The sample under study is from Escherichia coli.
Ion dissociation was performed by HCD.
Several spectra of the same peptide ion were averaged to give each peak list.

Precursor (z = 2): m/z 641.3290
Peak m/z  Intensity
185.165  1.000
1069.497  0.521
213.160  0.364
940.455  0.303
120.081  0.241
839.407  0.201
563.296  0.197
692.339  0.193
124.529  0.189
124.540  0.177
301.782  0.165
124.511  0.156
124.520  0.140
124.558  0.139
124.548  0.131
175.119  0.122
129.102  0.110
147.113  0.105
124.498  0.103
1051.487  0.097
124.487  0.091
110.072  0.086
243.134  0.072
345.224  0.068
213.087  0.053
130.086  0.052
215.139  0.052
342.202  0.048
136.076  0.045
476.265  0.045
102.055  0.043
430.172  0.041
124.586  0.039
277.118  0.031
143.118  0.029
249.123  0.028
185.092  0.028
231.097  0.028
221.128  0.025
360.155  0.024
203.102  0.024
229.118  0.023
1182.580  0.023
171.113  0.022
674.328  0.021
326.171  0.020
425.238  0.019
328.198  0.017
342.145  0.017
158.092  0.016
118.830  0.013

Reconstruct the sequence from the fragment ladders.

The precursor sits at m/z 641.3290 with charge 2+, so the neutral mass is 1280.643 Da.

Stepping through the y ions from the C-terminus, beginning from water plus a proton (19.018):
y1 175.119: +156.101 = R
y3 345.224: +170.105 = a gap consistent with A + V, or G + L/I
y4 476.265: +131.041 = M
y5 563.296: +87.031 = S
y6 692.339: +129.043 = E
y7 839.407: +147.068 = F
y8 940.455: +101.048 = T
y9 1069.497: +129.042 = E
y10 1182.580: +113.083 = L/I
Delta mass, final y ion to intact peptide (MH+): 99.07 = V

Here is the b series, read from the N-terminus and starting from a proton (1.007):
b2 213.160: +212.153 = a gap consistent with L/I + V
b3 342.202: +129.042 = E

These steps get as far as VLETFESM[170.105 Da]R, leaving the gaps open. I and L are not distinguished.

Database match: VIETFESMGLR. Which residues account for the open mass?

170.105: GL, 170.106 by calculation
Whole peptide: calculated 1280.643 Da, measured 1280.643.

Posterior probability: 99%
Peaks accounted for: 185.165 = a2 | 1069.497 = y9 | 213.160 = b2 | 940.455 = y8 | 120.081 = F immonium | 839.407 = y7 | 563.296 = y5 | 692.339 = y6 | 175.119 = y1 | 1051.487 = y9-H2O | 243.134 = internal IE | 345.224 = y3 | 213.087 = internal ET-H2O | 215.139 = internal IE-CO | 342.202 = b3 | 476.265 = y4 | 102.055 = E immonium | 277.118 = internal FE | 143.118 = internal GL-CO | 249.123 = internal TF | 231.097 = internal ET | 221.128 = internal TF-CO | 203.102 = internal ET-CO | 1182.580 = y10 | 171.113 = internal GL | 674.328 = y6-H2O | 425.238 = b4-H2O | 328.198 = y3-NH3 | 158.092 = y1-NH3